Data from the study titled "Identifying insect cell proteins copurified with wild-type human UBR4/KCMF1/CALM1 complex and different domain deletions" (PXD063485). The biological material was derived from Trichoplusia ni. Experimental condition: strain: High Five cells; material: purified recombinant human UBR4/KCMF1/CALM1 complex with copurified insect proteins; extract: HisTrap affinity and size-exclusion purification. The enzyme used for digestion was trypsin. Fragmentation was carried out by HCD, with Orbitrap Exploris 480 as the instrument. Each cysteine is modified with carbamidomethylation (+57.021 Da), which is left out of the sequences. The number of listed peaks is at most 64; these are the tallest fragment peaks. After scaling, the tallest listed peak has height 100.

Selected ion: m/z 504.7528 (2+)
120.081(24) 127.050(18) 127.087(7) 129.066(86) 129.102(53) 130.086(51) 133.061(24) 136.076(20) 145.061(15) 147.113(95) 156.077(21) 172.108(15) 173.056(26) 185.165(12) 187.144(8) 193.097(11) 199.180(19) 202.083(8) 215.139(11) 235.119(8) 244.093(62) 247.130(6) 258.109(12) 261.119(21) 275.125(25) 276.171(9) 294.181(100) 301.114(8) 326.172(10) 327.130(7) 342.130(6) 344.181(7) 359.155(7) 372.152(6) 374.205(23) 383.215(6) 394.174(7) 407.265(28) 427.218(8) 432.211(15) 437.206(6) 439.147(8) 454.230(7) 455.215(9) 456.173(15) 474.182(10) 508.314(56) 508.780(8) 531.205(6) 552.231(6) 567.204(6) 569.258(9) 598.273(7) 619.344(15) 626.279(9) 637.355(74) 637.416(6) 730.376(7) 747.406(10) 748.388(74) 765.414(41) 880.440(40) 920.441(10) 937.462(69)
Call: AGDQETLFK [firm]
Mods: none
Chemical formula: C44H69N11O16
Precursor mass error: -1.3 ppm
Intensity explained: 75%
Cleavages seen: 8 of 8
Protein: Lamin-C-like (LOC113501742, A0A7E5WDM1)
Organism: Trichoplusia ni
Order not shown by the fragments: none
Ion assignments:
y_1 147.113
y_2 294.181
y_3 407.265
y_4 508.314
y_5 637.355
y_6 765.414
y_6++ 383.215
y_7 880.440
y_8 937.462
b_2 129.066
b_3 244.093
b_4 372.152
y_1-H2O 129.102
y_1-NH3 130.086
y_2-H2O 276.171
y_5-H2O 619.344
y_6-H2O 747.406
y_6-NH3 748.388
y_6-H2O++ 374.205
y_7-NH3++ 432.211
y_8-NH3 920.441
internal GD-CO 145.061
internal GD 173.056
internal TL-CO 187.144
internal TL 215.139
internal QE 258.109
internal GDQ 301.114
internal ETL-H2O 326.172
internal ETL 344.181
internal QET 359.155
internal DQET 474.182
imm F 120.081